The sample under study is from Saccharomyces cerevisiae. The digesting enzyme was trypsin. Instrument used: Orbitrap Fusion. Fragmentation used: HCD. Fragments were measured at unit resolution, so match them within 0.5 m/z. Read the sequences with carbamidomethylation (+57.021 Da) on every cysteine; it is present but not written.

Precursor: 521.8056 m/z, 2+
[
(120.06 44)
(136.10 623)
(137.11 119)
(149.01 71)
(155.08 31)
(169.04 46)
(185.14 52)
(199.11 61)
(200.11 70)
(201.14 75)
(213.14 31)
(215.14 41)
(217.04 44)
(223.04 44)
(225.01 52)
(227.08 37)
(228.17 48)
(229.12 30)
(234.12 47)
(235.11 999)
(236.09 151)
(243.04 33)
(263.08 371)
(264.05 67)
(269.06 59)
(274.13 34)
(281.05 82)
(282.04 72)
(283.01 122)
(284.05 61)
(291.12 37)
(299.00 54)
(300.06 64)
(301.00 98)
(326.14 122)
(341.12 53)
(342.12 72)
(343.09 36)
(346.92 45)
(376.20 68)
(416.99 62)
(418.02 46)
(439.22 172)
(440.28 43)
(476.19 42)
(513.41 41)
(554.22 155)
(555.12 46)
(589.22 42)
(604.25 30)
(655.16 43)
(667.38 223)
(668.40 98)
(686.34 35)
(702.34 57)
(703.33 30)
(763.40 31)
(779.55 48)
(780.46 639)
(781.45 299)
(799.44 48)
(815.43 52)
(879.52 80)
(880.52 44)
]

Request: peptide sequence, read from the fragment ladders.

Precursor record: m/z 521.8056 | charge 2+ | neutral mass 1041.597 Da.

Stepping through the y ions from the C-terminus, beginning from water plus a proton (19.018):
y(n) 155.08: +136.06 = an unresolved gap
y(n) 269.06: +113.98 = N
y(n) 326.14: +57.08 = G
y(n) 439.22: +113.08 = L/I
y(n) 554.22: +115.00 = D
y(n) 667.38: +113.16 = L/I
y(n) 780.46: +113.08 = L/I
y(n) 879.52: +99.06 = V
Gap from the last y ion to MH+: 163.08 = Y

b-ion series, N-terminus onward, starting at 1.007 (a proton):
b2 263.08: +262.07 = a gap that fits D + F, or D + M(+15.99), or M + M, or V + Y (order open)
b3 376.20: +113.12 = L/I
b5 604.25: +228.05 = a gap that fits D + L/I, or E + V, or M + P, or N + N (order open)

These steps get as far as YVLLDLGN[136.06], leaving the gaps open. L is written for L/I.

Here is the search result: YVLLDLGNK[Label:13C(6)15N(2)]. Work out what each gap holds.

136.06 = K[Label:13C(6)15N(2)] (calculated 136.109)
Total: 1041.595 Da calculated, 1041.597 Da from the precursor.

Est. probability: 0.99
Ion assignments: 155.08 (y1), 235.11 (a2), 263.08 (b2), 269.06 (y2), 326.14 (y3), 376.20 (b3), 439.22 (y4), 554.22 (y5), 555.12 (y5 iso1), 604.25 (b5), 667.38 (y6), 668.40 (y6 iso1), 763.40 (y7-NH3), 780.46 (y7), 781.45 (y7 iso1), 879.52 (y8), 880.52 (y8 iso1)